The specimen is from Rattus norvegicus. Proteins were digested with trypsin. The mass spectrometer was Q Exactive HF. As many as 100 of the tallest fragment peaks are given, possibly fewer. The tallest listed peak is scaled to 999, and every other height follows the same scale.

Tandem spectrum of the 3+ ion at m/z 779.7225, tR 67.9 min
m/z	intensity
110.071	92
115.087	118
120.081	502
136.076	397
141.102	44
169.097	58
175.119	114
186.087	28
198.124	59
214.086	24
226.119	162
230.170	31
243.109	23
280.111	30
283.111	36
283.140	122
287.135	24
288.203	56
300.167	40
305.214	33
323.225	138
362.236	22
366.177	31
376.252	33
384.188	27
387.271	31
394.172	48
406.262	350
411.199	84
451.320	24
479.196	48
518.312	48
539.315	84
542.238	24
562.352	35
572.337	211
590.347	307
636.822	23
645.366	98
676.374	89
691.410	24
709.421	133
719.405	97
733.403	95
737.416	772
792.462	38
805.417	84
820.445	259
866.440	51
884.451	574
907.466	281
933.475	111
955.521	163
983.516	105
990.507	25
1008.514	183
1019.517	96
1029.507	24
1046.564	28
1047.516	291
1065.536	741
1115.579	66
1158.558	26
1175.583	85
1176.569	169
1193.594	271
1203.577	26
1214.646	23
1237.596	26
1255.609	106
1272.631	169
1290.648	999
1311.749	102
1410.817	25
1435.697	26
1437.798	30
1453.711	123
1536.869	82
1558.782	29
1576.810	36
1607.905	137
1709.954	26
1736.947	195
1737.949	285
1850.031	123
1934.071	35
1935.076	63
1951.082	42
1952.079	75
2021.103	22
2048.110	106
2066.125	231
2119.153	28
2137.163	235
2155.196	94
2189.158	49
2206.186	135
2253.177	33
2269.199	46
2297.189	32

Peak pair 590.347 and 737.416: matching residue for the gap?
The distance between the peaks is 147.069, which fits the residue mass of phenylalanine (F), 147.068.

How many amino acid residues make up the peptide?
Its length is 18 residues.

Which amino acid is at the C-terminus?
Arginine (R)

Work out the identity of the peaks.
175.119 [y1], 288.203 [y2], 387.271 [y3], 518.312 [y4], 733.403 [y6], 907.466 [y8], 1008.514 [y9], 1065.536 [y10], 1193.594 [y11], 1290.648 [y12], 1453.711 [y13], 406.262 [b1], 590.347 [b3], 737.416 [b4], 884.451 [b5], 1047.516 [b6], 1272.631 [b8], 990.507 [y9-H2O], 1175.583 [y11-H2O], 1176.569 [y11-NH3], 636.822 [y12-H2O++], 1435.697 [y13-H2O], 572.337 [b3-H2O], 719.405 [b4-H2O], 866.440 [b5-H2O], 983.516 [b6-CH4SO], 1029.507 [b6-H2O], 1255.609 [b8-NH3], 562.352 [a3], 709.421 [a4], 1019.517 [a6], 186.087 [internal QG], 198.124 [internal PQ-CO], 226.119 [internal PQ], 283.140 [internal PQG], 287.135 [internal QGT], 384.188 [internal PQGT], 479.196 [internal PSFM(+15.99)], 120.081 [imm. F], 136.076 [imm. Y], 305.214 [tag ion]

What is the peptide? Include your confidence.
(+304.21)-TPSFM(+15.99)YPQGTSSSQMVLR [99%]

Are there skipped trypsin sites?
There are none.

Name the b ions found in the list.
b1, b3, b4, b5, b6 and b8.

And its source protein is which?
Neurofascin (Nfasc, P97685), residues 243 to 260.